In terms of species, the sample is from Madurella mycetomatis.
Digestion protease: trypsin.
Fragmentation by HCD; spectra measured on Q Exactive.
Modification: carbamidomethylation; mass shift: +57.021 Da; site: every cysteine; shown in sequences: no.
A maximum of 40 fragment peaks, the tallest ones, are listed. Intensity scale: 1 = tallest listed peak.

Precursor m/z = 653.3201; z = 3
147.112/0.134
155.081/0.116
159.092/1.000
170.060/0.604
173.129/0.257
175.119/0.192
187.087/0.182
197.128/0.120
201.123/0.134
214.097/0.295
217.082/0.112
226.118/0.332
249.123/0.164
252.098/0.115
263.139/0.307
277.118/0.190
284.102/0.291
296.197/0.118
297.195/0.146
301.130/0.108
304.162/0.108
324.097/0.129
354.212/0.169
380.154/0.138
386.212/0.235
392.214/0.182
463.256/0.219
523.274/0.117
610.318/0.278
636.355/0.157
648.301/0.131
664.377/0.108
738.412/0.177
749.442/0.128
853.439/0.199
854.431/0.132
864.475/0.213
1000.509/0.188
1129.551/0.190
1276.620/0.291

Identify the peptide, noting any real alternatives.
WNGPAGVFEFDKFASGTK
Match confidence: 0.99

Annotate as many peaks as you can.
- 147.11: y1
- 159.09: W immonium
- 226.12: int. GPA
- 284.10: b2-NH3
- 301.13: b2
- 392.21: y4
- 610.32: y6
- 738.41: y7
- 853.44: y8
- 1000.51: y9
- 1129.55: y10
- 1276.62: y11

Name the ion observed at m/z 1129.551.
Assignment for m/z 1129.551: y10, i.e. the last 10 residues (EFDKFASGTK), charge 1+.